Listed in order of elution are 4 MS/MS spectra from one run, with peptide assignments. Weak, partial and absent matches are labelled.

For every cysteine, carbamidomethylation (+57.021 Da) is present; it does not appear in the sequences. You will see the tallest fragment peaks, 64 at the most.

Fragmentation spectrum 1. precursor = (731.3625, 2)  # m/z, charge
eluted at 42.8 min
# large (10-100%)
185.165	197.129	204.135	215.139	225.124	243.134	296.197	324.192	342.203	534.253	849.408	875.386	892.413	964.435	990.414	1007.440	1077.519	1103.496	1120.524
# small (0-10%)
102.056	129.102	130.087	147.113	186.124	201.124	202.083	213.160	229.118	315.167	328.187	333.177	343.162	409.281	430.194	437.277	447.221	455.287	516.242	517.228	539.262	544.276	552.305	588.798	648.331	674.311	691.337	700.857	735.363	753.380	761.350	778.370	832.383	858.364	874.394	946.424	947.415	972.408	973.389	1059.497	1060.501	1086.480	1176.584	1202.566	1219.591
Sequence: ELVLDNSR[Deamidated]SNEGK (confidence 0.98)
Assigned peaks: 147.113 y1 +K | 204.135 y2 +G | 333.177 y3 +E | 447.221 y4 +N | 534.253 y5 +S | 691.337 y6 +R[Deamidated] | 778.370 y7 +S | 892.413 y8 +N | 1007.440 y9 +D | 1120.524 y10 +L | 1219.591 y11 +V | 243.134 b2 +EL | 342.203 b3 +V | 455.287 b4 +L | 129.102 y1-H2O | 130.087 y1-NH3 | 186.124 y2-H2O | 315.167 y3-H2O | 430.194 y4-NH3 | 516.242 y5-H2O | 517.228 y5-NH3 | 674.311 y6-NH3 | 761.350 y7-NH3 | 874.394 y8-H2O | 875.386 y8-NH3 | 990.414 y9-NH3 | 1103.496 y10-NH3 | 1202.566 y11-NH3 | 225.124 b2-H2O | 324.192 b3-H2O | 437.277 b4-H2O | 552.305 b5-H2O | 753.380 b7-H2O | 102.056 a1 | 215.139 a2 | 185.165 int. LV-CO | 201.124 int. LD-CO | 202.083 int. NS | 213.160 int. LV | 229.118 int. LD | 328.187 int. VLD | 343.162 int. LDN

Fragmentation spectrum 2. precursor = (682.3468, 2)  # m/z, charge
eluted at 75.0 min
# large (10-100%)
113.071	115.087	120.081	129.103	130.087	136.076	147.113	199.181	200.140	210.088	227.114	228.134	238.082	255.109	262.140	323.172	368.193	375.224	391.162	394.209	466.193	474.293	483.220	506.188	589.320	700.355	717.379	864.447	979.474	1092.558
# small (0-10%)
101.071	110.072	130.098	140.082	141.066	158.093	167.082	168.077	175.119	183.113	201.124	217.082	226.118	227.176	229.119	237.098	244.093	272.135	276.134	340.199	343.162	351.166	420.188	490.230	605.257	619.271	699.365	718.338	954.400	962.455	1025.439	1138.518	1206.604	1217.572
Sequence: R[Deamidated]NLDFQDVLDK (confidence 0.99)
Assigned peaks: 147.113 y1 +K | 262.140 y2 +D | 375.224 y3 +L | 474.293 y4 +V | 589.320 y5 +D | 717.379 y6 +Q | 864.447 y7 +F | 979.474 y8 +D | 1092.558 y9 +L | 1206.604 y10 +N | 272.135 b2 +R[Deamidated]N | 1217.572 b10 | 129.103 y1-H2O | 130.087 y1-NH3 | 699.365 y6-H2O | 700.355 y6-NH3 | 962.455 y8-NH3 | 255.109 b2-NH3 | 368.193 b3-NH3 | 483.220 b4-NH3 | 130.098 a1 | 200.140 int. NL-CO | 201.124 int. LD-CO | 228.134 int. NL | 229.119 int. LD | 244.093 int. QD | 276.134 int. FQ | 343.162 int. NLD | 391.162 int. DFQ | 490.230 int. NLDF | 506.188 int. DFQD | 101.071 immonium Q | 120.081 immonium F

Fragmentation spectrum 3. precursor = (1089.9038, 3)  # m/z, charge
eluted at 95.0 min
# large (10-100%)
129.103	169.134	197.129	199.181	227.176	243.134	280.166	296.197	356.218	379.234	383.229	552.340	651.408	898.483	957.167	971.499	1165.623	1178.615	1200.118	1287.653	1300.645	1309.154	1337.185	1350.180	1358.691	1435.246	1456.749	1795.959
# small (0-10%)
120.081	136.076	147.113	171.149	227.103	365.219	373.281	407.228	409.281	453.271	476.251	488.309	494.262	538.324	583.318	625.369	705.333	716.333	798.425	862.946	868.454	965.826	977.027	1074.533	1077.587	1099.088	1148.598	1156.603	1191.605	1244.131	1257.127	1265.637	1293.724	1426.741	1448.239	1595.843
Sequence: LLEPVVSMSDMLRSLSN[Deamidated]TKPTVNEHDLLK (confidence 0.70); alternatively LLEPVVSMSDMLR[Deamidated]SLSNTKPTVNEHDLLK (confidence 0.25)
Positional isomers that this scan does not fully resolve.
Assigned peaks (first sequence): 147.113 y1 +K | 373.281 y3 +LL | 488.309 y4 +D | 625.369 y5 +H | 868.454 y7 +NE | 1165.623 y10 +PTV | 583.318 y10²⁺ | 1293.724 y11 +K | 977.027 y17²⁺ | 1099.088 y19²⁺ +ML | 1156.603 y20²⁺ +D | 1200.118 y21²⁺ +S | 1265.637 y22²⁺ +M | 1309.154 y23²⁺ +S | 1358.691 y24²⁺ +V | 1456.749 y26²⁺ +PV | 971.499 y26³⁺ | 227.176 b2 +LL | 356.218 b3 +E | 453.271 b4 +P | 552.340 b5 +V | 651.408 b6 +V | 129.103 y1-H2O | 1148.598 y10-NH3 | 1257.127 y22-NH3²⁺ | 1300.645 y23-NH3²⁺ | 1350.180 y24-NH3²⁺ | 199.181 a2 | 169.134 int. PV-CO | 197.129 int. PV | 227.103 int. EP | 243.134 int. LE | 296.197 int. PVV | 383.229 int. PVVS

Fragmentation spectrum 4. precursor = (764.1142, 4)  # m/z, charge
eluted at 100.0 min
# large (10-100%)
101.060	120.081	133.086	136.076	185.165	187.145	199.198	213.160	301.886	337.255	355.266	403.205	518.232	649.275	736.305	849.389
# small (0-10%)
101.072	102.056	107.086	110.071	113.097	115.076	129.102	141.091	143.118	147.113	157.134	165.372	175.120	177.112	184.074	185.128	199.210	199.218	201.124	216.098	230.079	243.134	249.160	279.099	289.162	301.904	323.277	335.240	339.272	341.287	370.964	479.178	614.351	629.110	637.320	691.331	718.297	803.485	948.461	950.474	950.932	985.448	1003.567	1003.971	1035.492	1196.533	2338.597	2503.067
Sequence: VLYDAELSQMQTHVSDTSVVLSMDNNR isolated at M+1 (confidence 0.90)
Assigned peaks: 175.120 y1 +R | 289.162 y2 +N | 403.205 y3 +N | 518.232 y4 +D | 649.275 y5 +M | 736.305 y6 +S | 849.389 y7 +L | 948.461 y8 +V | 213.160 b2 +VL | 691.331 b6 | 718.297 y6-H2O | 185.165 a2 | 201.124 int. LS | 216.098 int. SQ | 230.079 int. DN | 243.134 int. EL | 279.099 int. YD | 479.178 int. YDAE | 101.072 immonium Q | 102.056 immonium E | 110.071 immonium H | 136.076 immonium Y

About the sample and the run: Sample species: Homo sapiens. Sample details: material: saliva; clinical group: healthy; fraction: 3. The peptides come from proteins digested with trypsin. MS/MS fragmentation: HCD.